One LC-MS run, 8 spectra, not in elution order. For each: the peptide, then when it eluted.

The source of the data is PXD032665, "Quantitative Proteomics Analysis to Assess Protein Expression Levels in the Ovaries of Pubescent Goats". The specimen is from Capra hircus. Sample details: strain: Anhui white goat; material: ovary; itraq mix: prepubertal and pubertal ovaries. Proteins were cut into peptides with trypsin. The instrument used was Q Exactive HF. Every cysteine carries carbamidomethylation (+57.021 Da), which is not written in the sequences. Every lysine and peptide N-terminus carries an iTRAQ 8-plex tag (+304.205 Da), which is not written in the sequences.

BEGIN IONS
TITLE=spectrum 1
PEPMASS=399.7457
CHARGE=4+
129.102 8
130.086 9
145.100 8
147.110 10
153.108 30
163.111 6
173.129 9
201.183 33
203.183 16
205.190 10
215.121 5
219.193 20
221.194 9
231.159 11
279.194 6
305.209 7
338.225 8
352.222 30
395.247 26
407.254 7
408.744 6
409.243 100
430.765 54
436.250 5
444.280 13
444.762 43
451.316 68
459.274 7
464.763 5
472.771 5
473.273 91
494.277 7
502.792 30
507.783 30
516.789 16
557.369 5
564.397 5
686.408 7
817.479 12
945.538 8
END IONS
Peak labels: 409.243 -> b4++, 473.273 -> b6++, 451.316 -> y1, 444.762 -> b5++, 352.222 -> b3++, 507.783 -> b7-H2O++, 395.247 -> precursor-H2O++++, 516.789 -> b7++, 817.479 -> b4, 231.159 -> b1++, 945.538 -> b6, 305.209 -> whole tag, 686.408 -> b3-NH3, 436.250 -> b5-NH3++, 564.397 -> y2, 557.369 -> b2-NH3, 464.763 -> b6-NH3++
Putative peptide: RLENAGSLK
How sure: 99%
Eluted at 27.3 min

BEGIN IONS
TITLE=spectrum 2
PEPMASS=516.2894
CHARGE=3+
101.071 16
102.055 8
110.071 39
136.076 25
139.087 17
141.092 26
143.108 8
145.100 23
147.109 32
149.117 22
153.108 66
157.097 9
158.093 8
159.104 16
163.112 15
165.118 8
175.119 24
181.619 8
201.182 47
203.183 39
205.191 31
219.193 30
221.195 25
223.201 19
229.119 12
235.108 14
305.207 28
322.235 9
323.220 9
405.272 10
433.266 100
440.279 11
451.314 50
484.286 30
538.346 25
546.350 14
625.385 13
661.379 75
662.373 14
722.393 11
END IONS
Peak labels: 433.266 -> b1, 661.379 -> b3, 451.314 -> y1, 538.346 -> y2, 101.071 -> imm Q, 546.350 -> b2, 625.385 -> y3, 722.393 -> y4-NH3, 405.272 -> a1
Putative peptide: QLDFNSSK
How sure: 99%
Eluted at 32.5 min

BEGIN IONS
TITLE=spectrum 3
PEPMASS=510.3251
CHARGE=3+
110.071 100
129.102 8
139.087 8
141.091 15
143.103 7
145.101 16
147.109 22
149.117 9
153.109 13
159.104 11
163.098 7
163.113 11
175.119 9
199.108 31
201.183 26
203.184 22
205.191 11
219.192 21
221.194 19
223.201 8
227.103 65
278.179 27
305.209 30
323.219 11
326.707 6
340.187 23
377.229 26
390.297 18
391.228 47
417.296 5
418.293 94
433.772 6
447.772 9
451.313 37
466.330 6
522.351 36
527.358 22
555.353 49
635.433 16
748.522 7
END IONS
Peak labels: 110.071 -> imm H, 418.293 -> b1, 227.103 -> int PE, 555.353 -> b2, 391.228 -> b4++, 451.313 -> y1, 522.351 -> y2, 199.108 -> int PE-CO, 305.209 -> whole tag, 278.179 -> b2++, 340.187 -> int PEL, 527.358 -> a2, 390.297 -> a1, 635.433 -> y3, 447.772 -> b5++, 748.522 -> y4, 326.707 -> b3++
Putative peptide: IHPELLAK
How sure: 99%
Eluted at 36.3 min

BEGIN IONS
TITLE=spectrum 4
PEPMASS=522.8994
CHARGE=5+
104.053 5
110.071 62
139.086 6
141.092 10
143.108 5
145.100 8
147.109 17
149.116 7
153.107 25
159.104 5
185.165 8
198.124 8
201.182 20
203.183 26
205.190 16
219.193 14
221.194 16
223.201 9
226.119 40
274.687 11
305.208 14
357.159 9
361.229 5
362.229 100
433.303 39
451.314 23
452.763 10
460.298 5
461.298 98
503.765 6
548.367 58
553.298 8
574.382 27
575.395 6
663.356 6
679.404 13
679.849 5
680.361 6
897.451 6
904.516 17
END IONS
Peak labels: 362.229 -> b1, 461.298 -> b2, 110.071 -> imm H, 548.367 -> y2, 226.119 -> int PQ, 433.303 -> a2, 574.382 -> b3, 451.314 -> y1, 904.516 -> y5, 305.208 -> whole tag, 679.404 -> y3, 274.687 -> y2++, 452.763 -> y5++, 357.159 -> int PQM, 198.124 -> int PQ-CO, 663.356 -> int DKD, 104.053 -> imm M
Putative peptide: GVIVDKDFSHPQMPK
How sure: 99%
Eluted at 37.9 min

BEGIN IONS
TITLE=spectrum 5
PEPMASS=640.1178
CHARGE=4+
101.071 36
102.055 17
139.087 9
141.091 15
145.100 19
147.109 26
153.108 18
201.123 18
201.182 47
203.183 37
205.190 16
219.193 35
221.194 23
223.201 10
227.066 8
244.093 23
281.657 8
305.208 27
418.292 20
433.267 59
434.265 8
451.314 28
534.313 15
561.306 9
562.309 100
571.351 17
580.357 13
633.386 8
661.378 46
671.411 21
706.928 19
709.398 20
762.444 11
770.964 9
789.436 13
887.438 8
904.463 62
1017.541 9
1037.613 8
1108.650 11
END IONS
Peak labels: 562.309 -> b2, 904.463 -> b5, 433.267 -> b1, 661.378 -> b3, 101.071 -> imm Q, 451.314 -> y1, 305.208 -> whole tag, 244.093 -> int QD, 671.411 -> y6++, 709.398 -> y3, 706.928 -> y7++, 201.123 -> int SL, 571.351 -> y4++, 102.055 -> imm E, 534.313 -> a2, 789.436 -> b4, 580.357 -> y2, 762.444 -> y8-NH3++, 1017.541 -> b6, 770.964 -> y8++, 633.386 -> a3, 887.438 -> b5-NH3
Putative peptide: QEVQDLQASLKEEK
How sure: 99%
Eluted at 38.8 min

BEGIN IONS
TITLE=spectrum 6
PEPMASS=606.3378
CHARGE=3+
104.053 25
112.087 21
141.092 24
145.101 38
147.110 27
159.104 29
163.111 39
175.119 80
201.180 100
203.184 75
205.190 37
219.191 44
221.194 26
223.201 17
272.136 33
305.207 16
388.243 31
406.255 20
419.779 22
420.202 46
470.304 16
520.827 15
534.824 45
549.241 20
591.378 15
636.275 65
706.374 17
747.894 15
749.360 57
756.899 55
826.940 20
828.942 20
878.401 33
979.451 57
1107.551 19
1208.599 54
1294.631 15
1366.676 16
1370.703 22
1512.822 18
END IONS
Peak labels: 175.119 -> y1, 636.275 -> y5, 979.451 -> y8, 749.360 -> y6, 420.202 -> y3, 534.824 -> b4++, 878.401 -> y7, 272.136 -> y2-NH3, 104.053 -> imm M, 419.779 -> b2++, 112.087 -> imm R-NH3, 549.241 -> y4, 406.255 -> b1, 706.374 -> y9++, 470.304 -> b3++, 591.378 -> b5++
Putative peptide: TKTEISEMNR
How sure: 99%
Eluted at 26.5 min

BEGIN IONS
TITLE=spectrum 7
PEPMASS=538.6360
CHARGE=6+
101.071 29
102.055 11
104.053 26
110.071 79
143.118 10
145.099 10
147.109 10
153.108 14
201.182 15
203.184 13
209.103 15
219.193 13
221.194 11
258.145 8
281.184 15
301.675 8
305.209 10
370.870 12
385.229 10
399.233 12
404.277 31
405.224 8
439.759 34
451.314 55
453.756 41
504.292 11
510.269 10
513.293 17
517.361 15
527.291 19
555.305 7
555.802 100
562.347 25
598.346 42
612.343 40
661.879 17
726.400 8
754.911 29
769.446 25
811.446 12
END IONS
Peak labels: 555.802 -> b7++, 110.071 -> imm H, 451.314 -> y1, 453.756 -> b5++, 612.343 -> b8++, 404.277 -> b1, 754.911 -> b11++, 101.071 -> imm Q, 104.053 -> imm M, 769.446 -> b4, 562.347 -> y2-NH3, 527.291 -> b6++, 661.879 -> b9++, 517.361 -> b2, 209.103 -> int HA, 811.446 -> b12++, 370.870 -> b7+++, 102.055 -> imm E, 305.209 -> whole tag, 385.229 -> b4++, 726.400 -> b10++
Putative peptide: VIHDHFGIVEGLMTTVHAITATQK
How sure: 99%
Eluted at 56.7 min

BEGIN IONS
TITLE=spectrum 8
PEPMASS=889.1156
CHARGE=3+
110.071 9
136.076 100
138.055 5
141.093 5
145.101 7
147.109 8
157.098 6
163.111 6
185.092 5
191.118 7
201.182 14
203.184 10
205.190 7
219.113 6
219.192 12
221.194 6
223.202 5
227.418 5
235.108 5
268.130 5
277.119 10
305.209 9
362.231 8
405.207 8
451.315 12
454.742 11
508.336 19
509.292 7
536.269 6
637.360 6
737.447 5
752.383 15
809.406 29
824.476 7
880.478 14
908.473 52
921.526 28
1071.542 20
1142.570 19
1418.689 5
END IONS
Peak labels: 136.076 -> imm Y, 908.473 -> b6, 809.406 -> b5, 921.526 -> y6, 1071.542 -> b7, 1142.570 -> b8, 508.336 -> y2, 752.383 -> b4, 880.478 -> a6, 451.315 -> y1, 277.119 -> int FE, 305.209 -> whole tag, 362.231 -> b1, 191.118 -> int AF-CO, 824.476 -> y5, 637.360 -> b3, 157.098 -> int GV, 219.113 -> int AF, 235.108 -> int YA, 737.447 -> y4, 1418.689 -> b10, 185.092 -> int PS
Putative peptide: GFQDGVYAFEYYPSTQGK
How sure: 99%
Eluted at 49.3 min